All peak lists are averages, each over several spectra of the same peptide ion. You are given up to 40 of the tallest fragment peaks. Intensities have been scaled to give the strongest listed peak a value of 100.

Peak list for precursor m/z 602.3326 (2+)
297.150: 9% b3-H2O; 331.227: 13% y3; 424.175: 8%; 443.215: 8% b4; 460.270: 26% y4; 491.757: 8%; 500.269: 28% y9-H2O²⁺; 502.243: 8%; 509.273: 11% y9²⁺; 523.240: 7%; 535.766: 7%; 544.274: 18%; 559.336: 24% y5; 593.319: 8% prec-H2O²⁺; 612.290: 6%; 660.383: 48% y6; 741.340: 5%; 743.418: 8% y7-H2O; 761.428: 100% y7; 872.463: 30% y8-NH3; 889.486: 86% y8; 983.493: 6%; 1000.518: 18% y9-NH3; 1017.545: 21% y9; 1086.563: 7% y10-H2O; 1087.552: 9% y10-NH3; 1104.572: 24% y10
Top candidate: VSQQTTVEALK
Probability correct: 99%
Close rivals: none
Modified residues: none
Chemical formula: C51H90N14O19
Theoretical neutral mass: 1202.6507 Da
Matched intensity: 87%
Cleavages seen: 8 of 10

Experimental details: Taxon: Zea mays. The data were collected using CID fragmentation.